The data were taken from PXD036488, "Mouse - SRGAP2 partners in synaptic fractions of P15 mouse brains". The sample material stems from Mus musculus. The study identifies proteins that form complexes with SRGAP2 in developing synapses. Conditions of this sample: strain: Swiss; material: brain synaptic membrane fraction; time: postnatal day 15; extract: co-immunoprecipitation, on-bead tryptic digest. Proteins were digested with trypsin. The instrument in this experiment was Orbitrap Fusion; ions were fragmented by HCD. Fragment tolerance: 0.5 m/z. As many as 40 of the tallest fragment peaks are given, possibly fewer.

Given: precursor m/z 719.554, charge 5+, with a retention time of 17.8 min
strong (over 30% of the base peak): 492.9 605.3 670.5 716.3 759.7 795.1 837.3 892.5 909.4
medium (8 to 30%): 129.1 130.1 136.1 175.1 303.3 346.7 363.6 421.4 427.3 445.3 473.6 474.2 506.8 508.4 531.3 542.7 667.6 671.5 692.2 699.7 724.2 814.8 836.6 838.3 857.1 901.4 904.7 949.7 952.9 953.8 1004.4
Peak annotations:
175.1  y1 +R
421.4  y3 +FV
508.4  y4 +S
605.3  y5 +P
692.2  y6 +S
346.7  y6²⁺
837.3  y16²⁺
909.4  y18²⁺ +GS
952.9  y19²⁺ +S
724.2  b13²⁺
759.7  b14²⁺ +A
795.1  b15²⁺ +A
303.3  y5²⁺ or b2-NH3
716.3  precursor-H2O⁵⁺
136.1  Y immonium
Proposed peptide: YRPLHNAASHEGLAATSGSPPRSAPSSDSSPSFVR, probability 90%
Share of listed intensity explained: 44%
Bonds covered: 11 of 34
From protein: Sterile alpha motif domain-containing protein 14 (Samd14, Q8K070)
Protein positions: 122-156
Residues whose order the peaks leave open: Y1-L13, G18-S19, P20-S29, F33-V34